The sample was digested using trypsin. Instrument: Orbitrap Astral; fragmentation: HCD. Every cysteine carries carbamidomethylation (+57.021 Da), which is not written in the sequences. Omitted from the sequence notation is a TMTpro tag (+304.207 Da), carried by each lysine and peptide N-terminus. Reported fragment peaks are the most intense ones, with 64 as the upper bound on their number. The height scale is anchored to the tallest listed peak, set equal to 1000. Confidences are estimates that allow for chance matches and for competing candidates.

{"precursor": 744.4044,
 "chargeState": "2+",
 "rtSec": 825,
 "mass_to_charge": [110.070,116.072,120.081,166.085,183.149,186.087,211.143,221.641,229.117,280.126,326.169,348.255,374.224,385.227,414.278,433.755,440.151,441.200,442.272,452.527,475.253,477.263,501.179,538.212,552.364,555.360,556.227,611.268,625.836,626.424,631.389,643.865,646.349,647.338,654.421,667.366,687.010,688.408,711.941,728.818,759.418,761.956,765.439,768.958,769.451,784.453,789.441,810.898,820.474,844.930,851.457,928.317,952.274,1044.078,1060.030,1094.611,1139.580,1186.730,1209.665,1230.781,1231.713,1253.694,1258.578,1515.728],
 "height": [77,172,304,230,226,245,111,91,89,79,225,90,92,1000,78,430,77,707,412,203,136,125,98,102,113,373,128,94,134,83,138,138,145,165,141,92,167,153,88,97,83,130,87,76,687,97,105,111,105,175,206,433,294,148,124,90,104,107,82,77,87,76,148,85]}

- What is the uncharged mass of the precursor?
  Evaluating 2 × (m/z − 1.00728) gives 1486.794 Da.

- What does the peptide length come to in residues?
  It contains 10 residues.

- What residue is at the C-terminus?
  Phenylalanine [F].

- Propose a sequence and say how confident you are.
  HLVDPIDDLF [0.99]

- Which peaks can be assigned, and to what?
  y1 +F (166.085) | b1 +H (442.272) | b2 +L (555.360) | b3 +V (654.421) | b4 +D (769.451) | b5(2+) +P (433.755) | b7 +ID (1094.611) | b8 +D (1209.665) | a1 (414.278) | a3 (626.424) | internal DPI (326.169) | internal DPID (441.200) | imm. H (110.070) | imm. F (120.081)

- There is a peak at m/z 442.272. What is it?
  The peak at m/z 442.272 comes from b1, that is, the first residue (H), charge 1+.

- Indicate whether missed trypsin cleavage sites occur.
  No missed sites.

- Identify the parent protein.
  D-glutamate cyclase, mitochondrial (DGLUCY, Q7Z3D6), residues 455 to 464.

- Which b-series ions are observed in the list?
  b1, b2, b3, b4, b5, b7 and b8.